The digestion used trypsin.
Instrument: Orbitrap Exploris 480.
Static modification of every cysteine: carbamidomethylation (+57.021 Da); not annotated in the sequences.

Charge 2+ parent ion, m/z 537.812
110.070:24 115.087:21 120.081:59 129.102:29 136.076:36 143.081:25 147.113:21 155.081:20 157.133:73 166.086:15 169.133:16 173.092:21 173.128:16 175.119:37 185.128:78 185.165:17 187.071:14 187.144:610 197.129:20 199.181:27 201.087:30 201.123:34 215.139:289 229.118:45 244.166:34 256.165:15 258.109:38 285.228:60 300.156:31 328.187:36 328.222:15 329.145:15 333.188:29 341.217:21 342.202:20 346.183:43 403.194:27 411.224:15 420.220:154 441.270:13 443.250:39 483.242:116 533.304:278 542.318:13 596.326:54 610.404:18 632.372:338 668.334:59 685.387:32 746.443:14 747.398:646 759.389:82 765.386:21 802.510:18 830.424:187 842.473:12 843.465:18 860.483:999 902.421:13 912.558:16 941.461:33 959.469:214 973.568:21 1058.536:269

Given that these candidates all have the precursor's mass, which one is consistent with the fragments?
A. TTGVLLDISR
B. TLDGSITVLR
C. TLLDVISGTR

C, sequence TLLDVISGTR. Matches among the b and y ions: 2 for A, 4 for B and 12 for C.

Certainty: confident
Fragment assignments:
173.128 → internal-IS-CO
175.119 → y1
187.144 → a2
197.129 → b2-H2O
201.123 → internal-IS
215.139 → b2
229.118 → internal-LD
328.187 → internal-LDV
328.222 → b3
333.188 → y3
342.202 → internal-LLD
403.194 → y4-NH3
420.220 → y4
441.270 → internal-LLDV
443.250 → b4
533.304 → y5
542.318 → b5
632.372 → y6
747.398 → y7
842.473 → y8-H2O
843.465 → y8-NH3
860.483 → y8
973.568 → y9
Likely co-fragmented peptide: IAAEGIVEAYIHGGGR, charge 3, m/z 538.29; its peaks: b2 185.128, b3 256.165, y4 346.183, y5 483.242, y6 596.326, y7 759.389, y8 830.424, y9 959.469, y10 1058.536